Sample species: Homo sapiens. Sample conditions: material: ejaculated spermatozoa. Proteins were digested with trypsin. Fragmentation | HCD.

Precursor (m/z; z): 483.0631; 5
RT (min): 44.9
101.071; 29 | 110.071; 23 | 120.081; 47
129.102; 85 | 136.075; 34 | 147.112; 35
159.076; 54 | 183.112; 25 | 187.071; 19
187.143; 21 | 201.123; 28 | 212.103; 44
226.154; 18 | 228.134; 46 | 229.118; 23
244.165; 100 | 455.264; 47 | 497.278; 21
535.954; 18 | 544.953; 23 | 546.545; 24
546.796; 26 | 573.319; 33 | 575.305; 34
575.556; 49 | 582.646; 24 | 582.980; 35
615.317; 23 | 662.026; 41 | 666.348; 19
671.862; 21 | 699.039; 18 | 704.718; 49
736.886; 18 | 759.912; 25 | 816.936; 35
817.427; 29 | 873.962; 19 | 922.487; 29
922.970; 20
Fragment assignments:
m/z 147.112: y(1)+ +K
m/z 244.165: y(2)+ +P
m/z 455.264: y(4)+ +PN
m/z 228.134: y(4)++
m/z 666.348: y(6)+ +PN
m/z 671.862: y(11)++
m/z 662.026: y(16)+++
m/z 704.718: y(17)+++ +Q
m/z 229.118: b(2)+ +LD
m/z 816.936: b(13)++
m/z 544.953: b(13)+++
m/z 582.646: b(14)+++ +I
m/z 129.102: y(1)-H2O+
m/z 226.154: y(2)-H2O+
m/z 201.123: a(2)+
m/z 159.076: internal DA-CO
m/z 187.071: internal DA
m/z 212.103: internal PN
m/z 101.071: imm Q
m/z 120.081: imm F
m/z 136.075: imm Y
m/z 582.980: b(14)+++ isotope
Best match: LDAQLRDKEFYRPIPNPNPK (0.90)
Modifications: none
Mass error: +1.4 ppm
Matched intensity: 65%
Cleavages seen: 9 of 19
Observed mass: 2410.279 Da